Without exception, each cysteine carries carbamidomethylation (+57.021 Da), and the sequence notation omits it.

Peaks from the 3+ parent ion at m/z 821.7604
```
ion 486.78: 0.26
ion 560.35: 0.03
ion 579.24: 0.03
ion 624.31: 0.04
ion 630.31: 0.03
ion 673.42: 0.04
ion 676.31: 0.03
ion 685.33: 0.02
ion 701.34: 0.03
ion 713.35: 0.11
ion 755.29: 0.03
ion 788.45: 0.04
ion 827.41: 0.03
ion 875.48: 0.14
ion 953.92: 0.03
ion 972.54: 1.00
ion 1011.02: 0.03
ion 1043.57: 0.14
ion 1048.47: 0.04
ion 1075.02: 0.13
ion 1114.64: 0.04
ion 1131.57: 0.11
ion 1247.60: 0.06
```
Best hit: EFIITTGLPMDDASGSSPNVKRK, 0.60
Labelled peaks: [(972.54, "b9"), (486.78, "y9^2"), (875.48, "b8")]

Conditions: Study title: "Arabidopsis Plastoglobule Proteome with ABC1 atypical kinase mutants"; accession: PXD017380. The analysed material came from Arabidopsis thaliana. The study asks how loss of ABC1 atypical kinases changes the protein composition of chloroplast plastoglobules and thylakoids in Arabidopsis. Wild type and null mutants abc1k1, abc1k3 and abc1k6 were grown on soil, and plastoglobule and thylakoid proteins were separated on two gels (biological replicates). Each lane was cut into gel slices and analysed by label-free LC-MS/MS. Enzyme used for proteolysis: trypsin. Which instrument? Q Exactive.